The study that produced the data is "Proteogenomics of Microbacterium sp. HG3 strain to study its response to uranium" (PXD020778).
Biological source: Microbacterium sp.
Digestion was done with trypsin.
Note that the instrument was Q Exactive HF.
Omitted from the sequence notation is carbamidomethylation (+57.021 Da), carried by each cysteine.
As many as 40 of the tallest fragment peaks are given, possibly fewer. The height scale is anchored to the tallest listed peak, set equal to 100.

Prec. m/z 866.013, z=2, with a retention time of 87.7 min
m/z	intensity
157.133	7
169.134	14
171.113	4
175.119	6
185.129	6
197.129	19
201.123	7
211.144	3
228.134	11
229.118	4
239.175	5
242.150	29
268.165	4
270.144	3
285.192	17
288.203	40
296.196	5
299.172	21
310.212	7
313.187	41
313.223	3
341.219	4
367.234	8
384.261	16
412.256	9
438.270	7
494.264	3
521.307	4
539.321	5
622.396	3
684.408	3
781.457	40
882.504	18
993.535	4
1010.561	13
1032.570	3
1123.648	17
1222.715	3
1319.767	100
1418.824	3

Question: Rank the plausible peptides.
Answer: ALGAVPVLQTPPAIDIR
Posterior probability: 99%

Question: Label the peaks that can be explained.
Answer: 157.13: a2, 169.13: VP-CO internal, 171.11: LG internal, 175.12: y1, 185.13: b2, 197.13: VP internal, 201.12: ID-CO internal, 228.13: GAV internal, 229.12: ID internal, 242.15: b3, 268.17: AVP internal, 285.19: a4, 288.20: y2, 296.20: VPV internal, 310.21: PVL internal, 313.19: b4, 341.22: VLQ internal, 367.23: AVPV internal, 384.26: a5, 412.26: b5, 438.27: PVLQ internal, 494.26: PPAID internal, 539.32: PVLQT internal, 684.41: y6, 781.46: y7, 882.50: y8, 993.54: y9-NH3, 1010.56: y9, 1123.65: y10, 1222.72: y11, 1319.77: y12, 1418.82: y13

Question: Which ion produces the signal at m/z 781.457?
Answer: The ion y7 accounts for m/z 781.457: the last 7 residues (PPAIDIR), charge 1+.